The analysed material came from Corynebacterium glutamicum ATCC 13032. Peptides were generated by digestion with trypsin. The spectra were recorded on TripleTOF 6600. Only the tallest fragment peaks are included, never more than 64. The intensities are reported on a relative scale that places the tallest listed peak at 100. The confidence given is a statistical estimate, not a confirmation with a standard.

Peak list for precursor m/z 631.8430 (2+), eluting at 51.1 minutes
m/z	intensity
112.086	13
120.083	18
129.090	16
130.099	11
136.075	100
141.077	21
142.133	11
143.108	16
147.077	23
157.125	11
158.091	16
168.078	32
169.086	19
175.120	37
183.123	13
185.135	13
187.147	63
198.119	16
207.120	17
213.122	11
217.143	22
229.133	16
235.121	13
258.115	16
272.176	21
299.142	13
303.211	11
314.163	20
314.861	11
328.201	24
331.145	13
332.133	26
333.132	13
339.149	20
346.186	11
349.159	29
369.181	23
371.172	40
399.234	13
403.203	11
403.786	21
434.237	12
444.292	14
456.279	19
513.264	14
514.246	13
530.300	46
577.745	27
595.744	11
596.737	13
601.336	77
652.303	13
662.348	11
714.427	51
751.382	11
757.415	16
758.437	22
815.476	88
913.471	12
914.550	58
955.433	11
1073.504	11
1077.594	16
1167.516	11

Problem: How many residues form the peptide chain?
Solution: Number of residues: 13.

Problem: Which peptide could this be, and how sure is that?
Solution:
1) QGYVTLAGGAGLR [near certain, 99%]

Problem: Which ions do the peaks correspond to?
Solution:
136.08 imm. Y
815.48 y9
601.34 y7
914.55 y10
714.43 y8
530.30 y6
175.12 y1
168.08 b2-H2O
328.20 y3-NH3
1077.59 y11
158.09 a2
112.09 imm. R-NH3
331.15 b3-H2O
399.23 y4-NH3
662.35 b6